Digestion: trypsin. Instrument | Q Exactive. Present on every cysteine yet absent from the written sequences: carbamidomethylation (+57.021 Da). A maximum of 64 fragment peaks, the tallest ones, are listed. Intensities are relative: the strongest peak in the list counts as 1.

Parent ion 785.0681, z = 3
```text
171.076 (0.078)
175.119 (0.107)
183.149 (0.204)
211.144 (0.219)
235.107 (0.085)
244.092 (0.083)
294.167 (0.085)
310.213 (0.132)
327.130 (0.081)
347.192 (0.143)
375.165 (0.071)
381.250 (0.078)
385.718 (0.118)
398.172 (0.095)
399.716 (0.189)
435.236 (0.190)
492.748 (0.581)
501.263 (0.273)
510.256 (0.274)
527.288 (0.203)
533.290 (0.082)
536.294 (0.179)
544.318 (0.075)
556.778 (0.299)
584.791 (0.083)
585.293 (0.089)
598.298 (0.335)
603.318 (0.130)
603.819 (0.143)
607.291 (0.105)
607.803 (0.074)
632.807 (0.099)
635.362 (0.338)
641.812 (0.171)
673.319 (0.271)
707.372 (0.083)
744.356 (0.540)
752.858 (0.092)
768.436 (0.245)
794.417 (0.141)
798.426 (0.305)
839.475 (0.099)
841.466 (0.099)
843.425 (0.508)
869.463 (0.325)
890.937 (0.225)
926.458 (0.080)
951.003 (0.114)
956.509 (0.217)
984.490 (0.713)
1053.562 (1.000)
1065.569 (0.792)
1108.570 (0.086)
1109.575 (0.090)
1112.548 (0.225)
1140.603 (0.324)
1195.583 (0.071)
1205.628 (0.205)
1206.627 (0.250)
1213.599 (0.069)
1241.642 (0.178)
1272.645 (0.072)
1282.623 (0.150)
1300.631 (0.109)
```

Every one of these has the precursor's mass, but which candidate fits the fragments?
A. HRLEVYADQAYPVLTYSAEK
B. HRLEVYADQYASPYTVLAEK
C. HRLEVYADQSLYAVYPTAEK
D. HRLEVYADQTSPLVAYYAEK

(D)
Count the b and y ions that match: 14 for A, 14 for B, 14 for C and 24 for D.

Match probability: 0.99
Peak identities: 183.149 is int PL-CO, 211.144 is int PL, 235.107 is int YA, 244.092 is int DQ, 294.167 is b2, 310.213 is int PLV, 347.192 is y3, 381.250 is int PLVA, 398.172 is int AYY, 399.716 is b6^2, 435.236 is b7^2, 492.748 is b8^2, 510.256 is y4, 527.288 is y9^2, 536.294 is b4, 556.778 is b9^2, 598.298 is b10-H2O^2, 635.362 is b5, 641.812 is b11-H2O^2, 673.319 is y5, 707.372 is int PLVAYY, 744.356 is y6, 798.426 is b6, 841.466 is a7, 843.425 is y7, 869.463 is b7, 956.509 is y8, 984.490 is b8, 1053.562 is y9, 1108.570 is y19^2, 1112.548 is b9, 1140.603 is y10, 1195.583 is b10-H2O, 1213.599 is b10, 1241.642 is y11, 1282.623 is b11-H2O, 1300.631 is b11